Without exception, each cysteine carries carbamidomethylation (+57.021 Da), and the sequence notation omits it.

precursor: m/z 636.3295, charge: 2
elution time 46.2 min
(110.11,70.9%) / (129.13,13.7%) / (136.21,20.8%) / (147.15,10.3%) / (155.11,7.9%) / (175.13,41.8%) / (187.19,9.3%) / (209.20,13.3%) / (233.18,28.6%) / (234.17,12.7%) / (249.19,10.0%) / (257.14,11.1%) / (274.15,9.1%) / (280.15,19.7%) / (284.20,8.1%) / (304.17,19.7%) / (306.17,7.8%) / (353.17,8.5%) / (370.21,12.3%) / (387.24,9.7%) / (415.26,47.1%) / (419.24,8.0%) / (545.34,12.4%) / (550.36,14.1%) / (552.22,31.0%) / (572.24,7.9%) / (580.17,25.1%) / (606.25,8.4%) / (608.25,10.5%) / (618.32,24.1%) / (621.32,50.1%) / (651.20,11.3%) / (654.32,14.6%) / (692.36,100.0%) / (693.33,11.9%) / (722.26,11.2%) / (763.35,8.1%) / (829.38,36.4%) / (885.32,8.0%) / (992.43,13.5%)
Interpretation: (-17.03)-QAPYHAAYLVR
Assignment confidence: firm
Modified residues: cyclisation to pyroglutamate on the N-terminus; Molecular formula: C60H86N16O15; Intensity explained: 69%; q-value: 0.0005
Assignments:
110.11  H immonium
155.11  a2
175.13  y1
257.14  y2-17
274.15  y2
280.15  b3
370.21  y3-17
387.24  y3
415.26  y7^2
545.34  y9^2
550.36  y4
552.22  a5
580.17  b5
621.32  y5
651.20  b6
692.36  y6
693.33  y6 M+1
722.26  b7
829.38  y7
885.32  b8
992.43  y8

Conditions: organism=Salmonella phage SPN3US. Enzyme: trypsin. Run on Orbitrap Fusion Lumos. Fragment tolerance: 0.5 m/z.